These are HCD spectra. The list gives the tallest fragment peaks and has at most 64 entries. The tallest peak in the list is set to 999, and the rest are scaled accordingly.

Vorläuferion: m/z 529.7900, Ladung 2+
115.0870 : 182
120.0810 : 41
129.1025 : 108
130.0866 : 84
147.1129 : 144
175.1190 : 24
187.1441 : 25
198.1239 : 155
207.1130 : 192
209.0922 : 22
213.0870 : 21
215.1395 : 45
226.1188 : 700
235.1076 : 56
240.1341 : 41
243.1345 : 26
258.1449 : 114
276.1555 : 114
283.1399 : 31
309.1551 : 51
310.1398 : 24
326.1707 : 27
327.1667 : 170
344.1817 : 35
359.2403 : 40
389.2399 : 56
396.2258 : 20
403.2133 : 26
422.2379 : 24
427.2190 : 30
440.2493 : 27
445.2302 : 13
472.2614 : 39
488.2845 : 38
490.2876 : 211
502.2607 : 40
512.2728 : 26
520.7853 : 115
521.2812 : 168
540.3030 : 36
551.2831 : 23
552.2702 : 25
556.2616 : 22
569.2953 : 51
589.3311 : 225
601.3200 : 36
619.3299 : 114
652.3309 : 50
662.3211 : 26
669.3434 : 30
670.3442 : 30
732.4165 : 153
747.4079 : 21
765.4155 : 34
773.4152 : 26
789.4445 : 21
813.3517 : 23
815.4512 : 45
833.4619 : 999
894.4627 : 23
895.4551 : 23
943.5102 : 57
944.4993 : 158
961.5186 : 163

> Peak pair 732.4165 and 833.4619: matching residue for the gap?
Gap 101.0454: threonine (T), residue mass 101.0477.

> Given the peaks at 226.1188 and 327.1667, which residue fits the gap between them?
The peaks are 101.0479 apart, matching threonine (T) with residue mass 101.0477.

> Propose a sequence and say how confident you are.
PQTLETLEK
Reliability: almost certain, 99%
Runners-up: none

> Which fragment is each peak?
y1-H2O 129.1025, y1-NH3 130.0866, y1 147.1129, int TL-CO 187.1441, a2 198.1239, b2-NH3 209.0922, int TL 215.1395, b2 226.1188, int LE 243.1345, y2-H2O 258.1449, y2 276.1555, b3-H2O 309.1551, b3-NH3 310.1398, int TLE-H2O 326.1707, b3 327.1667, int TLE 344.1817, y3 389.2399, b4-H2O 422.2379, b4 440.2493, int TLET 445.2302, y8-H2O^2+ 472.2614, y4 490.2876, prec-H2O^2+ 520.7853, prec-NH3^2+ 521.2812, b5-H2O 551.2831, b5-NH3 552.2702, b5 569.2953, y5-H2O 601.3200, y5 619.3299, b6-H2O 652.3309, b6 670.3442, y6 732.4165, b7-H2O 765.4155, y7-H2O 815.4512, y7 833.4619, b8-H2O 894.4627, y8-H2O 943.5102, y8-NH3 944.4993, y8 961.5186

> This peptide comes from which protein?
Beta,beta-carotene 15,15'-dioxygenase (BCO1, Q9HAY6), residues 149 to 157.

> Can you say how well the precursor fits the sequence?
Compared with the calculated m/z (529.7900), the error amounts to -0.1 ppm.